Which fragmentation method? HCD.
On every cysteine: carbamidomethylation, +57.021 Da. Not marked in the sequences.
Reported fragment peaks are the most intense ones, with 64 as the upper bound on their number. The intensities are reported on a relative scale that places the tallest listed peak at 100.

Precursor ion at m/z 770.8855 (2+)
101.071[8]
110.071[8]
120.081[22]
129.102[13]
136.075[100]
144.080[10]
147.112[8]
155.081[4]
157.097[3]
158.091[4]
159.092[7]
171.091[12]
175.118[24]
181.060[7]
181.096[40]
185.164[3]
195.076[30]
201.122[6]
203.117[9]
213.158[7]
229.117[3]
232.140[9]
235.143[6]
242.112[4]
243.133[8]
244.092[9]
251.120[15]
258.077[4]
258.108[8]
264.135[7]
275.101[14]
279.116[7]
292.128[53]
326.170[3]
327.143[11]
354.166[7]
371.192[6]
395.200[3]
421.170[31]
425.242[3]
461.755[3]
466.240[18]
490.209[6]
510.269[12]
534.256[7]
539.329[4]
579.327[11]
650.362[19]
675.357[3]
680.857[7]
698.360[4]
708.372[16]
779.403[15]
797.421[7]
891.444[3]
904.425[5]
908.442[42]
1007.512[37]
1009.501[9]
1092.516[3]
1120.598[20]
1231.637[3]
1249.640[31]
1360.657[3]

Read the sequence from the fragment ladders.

The precursor ion at m/z 770.8855 carries charge 2+, so its neutral mass is 1539.756 Da.

y series, C-terminal residue first, counted from water plus a proton (19.018):
y1 175.118: +156.100 = R
y2 232.140: +57.022 = G
y3 395.200: +163.060 = Y
y4 466.240: +71.040 = A
y5 579.327: +113.087 = L/I
y6 650.362: +71.035 = A
y7 779.403: +129.041 = E
y8 908.442: +129.039 = E
y9 1007.512: +99.070 = V
y10 1120.598: +113.086 = L/I
y11 1249.640: +129.042 = E
MH+ - last y ion: 291.12 = tentatively Q + Y, order unknown

b ladder from the N-terminus, baseline proton = 1.007:
b2 292.128: +291.121 = tentatively Q + Y, order unknown
b3 421.170: +129.042 = E
b4 534.256: +113.086 = L/I

Combined: <291.121>ELVEEALAYGR. These steps give only the mass of each gap. Leu and Ile weigh the same, so both are written L.

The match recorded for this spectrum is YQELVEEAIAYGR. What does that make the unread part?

291.121: YQ, 291.122 by calculation
Calculated mass 1539.757 Da; observed 1539.756 Da.

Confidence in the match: high
What each peak is: imm. Q = 101.07; imm. Y = 136.08; y1-NH3 = 158.09; y1 = 175.12; int(LV-CO) = 185.16; int(VE-CO) = 201.12; int(LV) = 213.16; int(VE) = 229.12; y2 = 232.14; int(EL) = 243.13; int(QE) = 258.11; a2 = 264.14; b2-NH3 = 275.10; b2 = 292.13; int(QEL) = 371.19; y3 = 395.20; b3 = 421.17; y4 = 466.24; b4 = 534.26; y5 = 579.33; y6 = 650.36; y7 = 779.40; y8 = 908.44; y9 = 1007.51; y10 = 1120.60; y11-H2O = 1231.64; y11 = 1249.64